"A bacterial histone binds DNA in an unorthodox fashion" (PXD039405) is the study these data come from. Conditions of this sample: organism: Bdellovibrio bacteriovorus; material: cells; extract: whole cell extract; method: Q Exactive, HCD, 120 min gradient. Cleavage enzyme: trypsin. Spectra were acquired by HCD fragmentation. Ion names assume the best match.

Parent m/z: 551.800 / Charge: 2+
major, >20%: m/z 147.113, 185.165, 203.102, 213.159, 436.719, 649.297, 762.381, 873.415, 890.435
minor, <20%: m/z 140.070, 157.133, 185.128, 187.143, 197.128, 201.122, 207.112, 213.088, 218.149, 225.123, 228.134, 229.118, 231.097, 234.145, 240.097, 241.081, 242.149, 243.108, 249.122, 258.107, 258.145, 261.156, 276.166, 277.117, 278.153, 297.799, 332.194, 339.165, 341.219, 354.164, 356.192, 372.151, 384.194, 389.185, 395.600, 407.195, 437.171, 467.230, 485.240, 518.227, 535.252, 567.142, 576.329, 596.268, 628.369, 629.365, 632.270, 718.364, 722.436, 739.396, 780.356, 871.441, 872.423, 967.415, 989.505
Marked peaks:
147.11  y1
278.15  y2
407.20  y3
535.25  y4
649.30  y5
762.38  y6
890.44  y7
989.51  y8
213.16  b2
341.22  b3
389.19  y3-H2O
518.23  y4-NH3
632.27  y5-NH3
872.42  y7-H2O
873.42  y7-NH3
436.72  y7-H2O^2
185.17  a2
228.13  int VQ
240.10  int QE-H2O
242.15  int QL
243.11  int NQ
258.11  int QE
356.19  int QLN
372.15  int NQE
Call: LVQLNQEMK
Match confidence: very high, 99%
Elemental formula: C47H83N13O15S
Monoisotopic mass: 1101.5852 Da
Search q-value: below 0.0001
Protein: UvrABC system protein B (uvrB, Q6MKS1)
Taxon: Bdellovibrio bacteriovorus
Observed mass: 1101.585 Da
Residues whose order the peaks leave open: none